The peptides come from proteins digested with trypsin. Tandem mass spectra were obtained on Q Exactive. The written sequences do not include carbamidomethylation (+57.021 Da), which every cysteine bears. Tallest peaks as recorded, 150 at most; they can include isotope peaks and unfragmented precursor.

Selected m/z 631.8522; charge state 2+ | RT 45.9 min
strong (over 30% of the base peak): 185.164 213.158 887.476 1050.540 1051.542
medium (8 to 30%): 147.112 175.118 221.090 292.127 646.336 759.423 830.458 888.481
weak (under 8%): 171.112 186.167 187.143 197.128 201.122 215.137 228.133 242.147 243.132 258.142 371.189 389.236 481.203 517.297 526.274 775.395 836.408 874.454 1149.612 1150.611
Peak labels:
- 147.11: y1 +K
- 389.24: y3 +IE
- 517.30: y4 +Q
- 646.34: y5 +E
- 759.42: y6 +L
- 830.46: y7 +A
- 887.48: y8 +G
- 1050.54: y9 +Y
- 1149.61: y10 +V
- 213.16: b2 +IV
- 874.45: b8
- 258.14: y2-H2O
- 185.16: a2
- 215.14: LE-CO internal
- 221.09: YG internal
- 242.15: QI internal
- 243.13: LE internal
- 292.13: YGA internal
- 371.19: LEQ internal
- 186.17: a2 isotope
- 888.48: y8 isotope
- 1051.54: y9 isotope
- 1150.61: y10 isotope
First choice: IVYGALEQIEK 99%
Chemical formula: C58H95N13O18; Precursor mass error: -1.5 ppm; Intensity explained: 93%; Neutral mass: 1261.690 Da; Residues the ladder does not order: I9-E10